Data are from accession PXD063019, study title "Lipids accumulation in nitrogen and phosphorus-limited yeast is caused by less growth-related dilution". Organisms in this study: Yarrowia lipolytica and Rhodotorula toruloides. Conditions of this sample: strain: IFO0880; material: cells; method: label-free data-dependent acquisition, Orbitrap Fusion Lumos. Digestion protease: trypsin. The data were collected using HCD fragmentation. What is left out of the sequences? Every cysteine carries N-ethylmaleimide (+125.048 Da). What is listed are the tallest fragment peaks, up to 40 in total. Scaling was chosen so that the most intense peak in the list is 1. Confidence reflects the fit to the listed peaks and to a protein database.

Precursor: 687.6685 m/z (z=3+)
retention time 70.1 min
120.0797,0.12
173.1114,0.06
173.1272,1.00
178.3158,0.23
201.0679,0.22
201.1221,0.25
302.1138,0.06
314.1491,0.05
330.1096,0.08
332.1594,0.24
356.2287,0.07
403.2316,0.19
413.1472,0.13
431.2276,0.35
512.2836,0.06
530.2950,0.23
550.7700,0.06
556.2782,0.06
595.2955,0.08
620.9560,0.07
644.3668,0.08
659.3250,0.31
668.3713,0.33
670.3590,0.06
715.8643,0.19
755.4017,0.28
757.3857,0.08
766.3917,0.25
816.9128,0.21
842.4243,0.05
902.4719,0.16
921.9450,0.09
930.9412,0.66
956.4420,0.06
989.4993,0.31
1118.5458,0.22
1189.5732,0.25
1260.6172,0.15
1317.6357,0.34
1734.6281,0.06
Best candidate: SLCTTLGAAESFSPSHLSK
Reliability: very strong, 99%
PTMs: only the fixed ones
Molecular formula: C89H141N23O31S
Calculated mass: 2059.9885 Da
Precursor error: -2.3 ppm
Backbone bonds with an ion: 12 of 18
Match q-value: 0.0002
Measured neutral mass: 2059.984 Da
Order not fixed by the main ion series: S1-L2, P14-K19
Matched peaks:
120.0797,0.12 [imm. F]
173.1114,0.06 [none]
173.1272,1.00 [a2]
178.3158,0.23 [none]
201.0679,0.22 [none]
201.1221,0.25 [b2]
302.1138,0.06 [int. CT-CO]
314.1491,0.05 [int. FSP-H2O]
330.1096,0.08 [int. CT]
332.1594,0.24 [int. FSP]
356.2287,0.07 [none]
403.2316,0.19 [none]
413.1472,0.13 [none]
431.2276,0.35 [none]
512.2836,0.06 [none]
530.2950,0.23 [none]
550.7700,0.06 [y10-H2O^2]
556.2782,0.06 [none]
595.2955,0.08 [y11^2]
620.9560,0.07 [none]
644.3668,0.08 [none]
659.3250,0.31 [y13^2]
668.3713,0.33 [y6]
670.3590,0.06 [none]
715.8643,0.19 [y14^2]
755.4017,0.28 [y7]
757.3857,0.08 [y15-H2O^2]
766.3917,0.25 [y15^2]
816.9128,0.21 [y16^2]
842.4243,0.05 [none]
902.4719,0.16 [y8]
921.9450,0.09 [y17-H2O^2]
930.9412,0.66 [y17^2]
956.4420,0.06 [none]
989.4993,0.31 [y9]
1118.5458,0.22 [y10]
1189.5732,0.25 [y11]
1260.6172,0.15 [y12]
1317.6357,0.34 [y13]
1734.6281,0.06 [none]